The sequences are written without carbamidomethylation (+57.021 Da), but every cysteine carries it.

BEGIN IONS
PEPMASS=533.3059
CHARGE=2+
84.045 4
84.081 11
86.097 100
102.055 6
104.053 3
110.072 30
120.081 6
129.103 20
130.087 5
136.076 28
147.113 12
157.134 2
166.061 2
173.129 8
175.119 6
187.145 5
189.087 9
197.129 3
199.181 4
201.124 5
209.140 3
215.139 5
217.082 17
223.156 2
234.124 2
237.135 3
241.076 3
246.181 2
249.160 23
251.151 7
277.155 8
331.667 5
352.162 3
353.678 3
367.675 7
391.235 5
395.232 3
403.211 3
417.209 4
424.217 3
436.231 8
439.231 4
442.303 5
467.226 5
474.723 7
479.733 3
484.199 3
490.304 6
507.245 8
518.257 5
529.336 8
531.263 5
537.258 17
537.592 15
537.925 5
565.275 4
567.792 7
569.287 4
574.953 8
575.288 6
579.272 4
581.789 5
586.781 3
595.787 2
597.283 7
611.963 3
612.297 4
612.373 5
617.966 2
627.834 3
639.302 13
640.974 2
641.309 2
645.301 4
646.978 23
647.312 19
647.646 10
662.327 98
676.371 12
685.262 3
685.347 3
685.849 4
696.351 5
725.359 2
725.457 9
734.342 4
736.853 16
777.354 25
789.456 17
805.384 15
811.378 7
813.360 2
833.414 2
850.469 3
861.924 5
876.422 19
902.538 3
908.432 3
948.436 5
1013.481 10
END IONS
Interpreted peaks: y1 +K = 147.113, y2 +V = 246.181, y4 +PV = 442.303, y5 +S = 529.336, y6 +M[Oxidation] = 676.371, y7 +I = 789.456, y7²⁺ = 395.232, y8 +L = 902.538, b2 +YL = 277.155, y1-H2O = 129.103, y1-NH3 = 130.087, y6-CH4SO = 612.373, y7-CH4SO = 725.457, a2 = 249.160, imm(K-NH3) = 84.081, imm(L/I) = 86.097, imm(M) = 104.053, imm(Y) = 136.076
Interpretation: YLIM[Oxidation]SPVVK - very high
Molecular formula: C50H84N10O13S
Precursor error: +3.0 ppm
Explained intensity: 31%
Measured neutral mass: 1064.597 Da
Residues the ladder does not order: P6-V7

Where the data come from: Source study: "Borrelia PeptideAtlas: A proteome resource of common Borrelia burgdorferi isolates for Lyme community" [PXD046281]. The analysed material came from Borreliella burgdorferi. Sample conditions: run type: fraction series; strain: B31-5A4; extract: total proteome, high pH reversed-phase fractionation; fraction: fraction 13.